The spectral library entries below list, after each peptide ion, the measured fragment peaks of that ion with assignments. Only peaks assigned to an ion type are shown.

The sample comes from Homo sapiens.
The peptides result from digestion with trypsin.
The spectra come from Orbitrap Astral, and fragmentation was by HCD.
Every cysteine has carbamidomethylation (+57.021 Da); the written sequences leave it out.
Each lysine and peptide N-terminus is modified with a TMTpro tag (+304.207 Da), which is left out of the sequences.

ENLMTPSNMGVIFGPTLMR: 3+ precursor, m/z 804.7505
120.081; 0.637 Imm-F
157.098; 0.134 internal GV
175.118; 0.298 y1
199.107; 0.160 internal TP
270.181; 0.161 internal GVI
281.124; 0.135 internal PSN-H2O
299.134; 0.347 internal PSN
305.215; 0.150 tag ion
312.192; 0.126 internal PTL
548.300; 0.558 b2
617.342; 0.359 y5
633.389; 0.315 a3
661.386; 0.314 b3
674.364; 0.583 y6
792.421; 0.760 b4
821.432; 0.770 y7
875.464; 0.454 b5-H2O
893.471; 0.662 b5
934.520; 1.000 y8
1033.588; 0.127 y9
1090.604; 0.578 y10
Reliability: 99%

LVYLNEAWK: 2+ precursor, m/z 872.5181
136.075; 0.533 Imm-Y
159.092; 0.352 Imm-W
305.215; 0.817 tag ion
390.301; 0.397 a1
418.297; 1.000 b1
451.320; 0.978 y1
517.368; 0.731 b2
637.400; 0.616 y2
680.438; 0.736 b3
837.481; 0.239 y4
934.491; 0.221 y5-NH3
1107.628; 0.379 b7
1326.738; 0.289 y8
Reliability: 99%

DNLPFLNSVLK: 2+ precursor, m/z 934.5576
420.242; 0.470 b1
451.320; 1.000 y1
534.282; 0.267 b2
564.411; 0.428 y2
619.369; 0.564 a3
647.376; 0.917 b3
663.470; 0.683 y3
1205.632; 0.631 b8
1221.748; 0.271 y8
Reliability: 99%